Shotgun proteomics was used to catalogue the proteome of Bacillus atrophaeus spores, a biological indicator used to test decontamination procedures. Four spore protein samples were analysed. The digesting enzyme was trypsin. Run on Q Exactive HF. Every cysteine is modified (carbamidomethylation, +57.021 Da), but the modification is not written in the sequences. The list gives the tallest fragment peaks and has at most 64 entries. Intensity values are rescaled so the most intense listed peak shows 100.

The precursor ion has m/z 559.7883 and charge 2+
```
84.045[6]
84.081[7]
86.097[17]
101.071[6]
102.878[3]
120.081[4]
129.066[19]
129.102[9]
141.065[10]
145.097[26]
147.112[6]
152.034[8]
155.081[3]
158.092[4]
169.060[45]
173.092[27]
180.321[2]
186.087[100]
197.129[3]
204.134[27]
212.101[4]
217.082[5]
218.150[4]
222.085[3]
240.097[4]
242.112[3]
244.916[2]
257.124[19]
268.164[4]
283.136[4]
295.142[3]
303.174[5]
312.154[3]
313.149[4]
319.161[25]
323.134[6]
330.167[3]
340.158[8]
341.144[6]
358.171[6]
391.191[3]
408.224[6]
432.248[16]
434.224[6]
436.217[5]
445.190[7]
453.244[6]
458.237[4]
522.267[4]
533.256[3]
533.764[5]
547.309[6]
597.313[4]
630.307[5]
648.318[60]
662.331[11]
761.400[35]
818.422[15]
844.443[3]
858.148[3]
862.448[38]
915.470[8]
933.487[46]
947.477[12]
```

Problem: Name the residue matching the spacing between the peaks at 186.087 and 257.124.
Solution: A difference of 71.037 is observed; it matches alanine (A), residue mass 71.037.

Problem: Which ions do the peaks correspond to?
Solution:
mz,ion
147.112,y1 +K
204.134,y2 +G
319.161,y3 +D
432.248,y4 +I
648.318,y6 +SE
761.400,y7 +I
862.448,y8 +T
933.487,y9 +A
186.087,b2 +GQ
257.124,b3 +A
358.171,b4 +T
129.102,y1-H2O
630.307,y6-H2O
844.443,y8-H2O
915.470,y9-H2O
458.237,y9-H2O²⁺
522.267,y10-H2O²⁺
169.060,b2-NH3
240.097,b3-NH3
340.158,b4-H2O
341.144,b4-NH3
453.244,b5-H2O
158.092,a2
217.082,int SE
312.154,int ISE-H2O
330.167,int ISE
445.190,int SEID
84.045,immonium E-H2O
84.081,immonium K-NH3
86.097,immonium L/I
101.071,immonium Q

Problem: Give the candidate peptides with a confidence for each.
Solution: GQATISEIDGK
Estimated confidence: confident
Apparently also in the isolation window: TAEGVDLSEAK, 2+, precursor 560.28. Ions: b2 173.092, y2 218.150, y4 434.224, y5 547.309, y6 662.331, y8 818.422